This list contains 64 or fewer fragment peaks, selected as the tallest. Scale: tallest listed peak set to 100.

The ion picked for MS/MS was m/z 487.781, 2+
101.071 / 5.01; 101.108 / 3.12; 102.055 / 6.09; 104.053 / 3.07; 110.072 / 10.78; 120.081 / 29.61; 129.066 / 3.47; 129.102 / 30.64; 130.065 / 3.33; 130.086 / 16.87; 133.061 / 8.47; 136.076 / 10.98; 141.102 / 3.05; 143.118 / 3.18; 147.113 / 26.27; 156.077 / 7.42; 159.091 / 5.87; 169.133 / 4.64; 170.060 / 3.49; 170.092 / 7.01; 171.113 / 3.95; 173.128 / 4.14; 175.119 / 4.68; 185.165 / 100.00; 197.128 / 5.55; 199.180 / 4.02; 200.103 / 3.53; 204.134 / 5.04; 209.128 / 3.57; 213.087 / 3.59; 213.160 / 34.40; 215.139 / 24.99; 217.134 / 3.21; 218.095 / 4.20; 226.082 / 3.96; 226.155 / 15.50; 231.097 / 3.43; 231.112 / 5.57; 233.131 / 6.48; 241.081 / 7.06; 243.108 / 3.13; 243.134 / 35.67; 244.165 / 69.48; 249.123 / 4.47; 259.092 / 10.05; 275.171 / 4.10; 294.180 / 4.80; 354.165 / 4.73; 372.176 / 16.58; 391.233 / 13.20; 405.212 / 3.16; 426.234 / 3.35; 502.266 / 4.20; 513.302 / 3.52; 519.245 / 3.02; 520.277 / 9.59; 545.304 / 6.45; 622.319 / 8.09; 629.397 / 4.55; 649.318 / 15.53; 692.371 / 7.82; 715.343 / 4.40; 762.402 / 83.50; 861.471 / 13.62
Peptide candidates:
- IVLEEFPK - almost certain, 99%
Mods: none
Intensity explained: 74%
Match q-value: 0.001
Source protein: Proteasome activator pa28 beta subunit family protein (Bm6981, A0A7I4KM69)
Taxon: Brugia malayi
Precursor neutral mass: 973.547 Da
Residues the ladder does not order: none
Annotated peaks:
a2 185.17
y6 762.40
y2 244.17
internal-LE 243.13
b2 213.16
y1-H2O 129.10
F immonium 120.08
y1 147.11
internal-LE-CO 215.14
y1-NH3 130.09
internal-LEE 372.18
y5 649.32
y2-H2O 226.16
y7 861.47
y3 391.23
internal-EE 259.09
y4 520.28
internal-EE-H2O 241.08
E immonium 102.06
internal-LEE-H2O 354.17
y4-H2O 502.27
internal-EE-CO 231.10
K immonium 101.11
internal-LEEF 519.25

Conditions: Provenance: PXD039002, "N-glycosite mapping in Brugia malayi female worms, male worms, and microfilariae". The biological material was derived from Brugia malayi. Recorded for this sample: material: microfilariae; time: microfilariae; treatment: PNGase F deglycosylation in 18O water; extract: total tryptic peptides (no enrichment). Proteins were cut into peptides with trypsin. The measurements used Q Exactive as the mass spectrometer and HCD for fragmentation.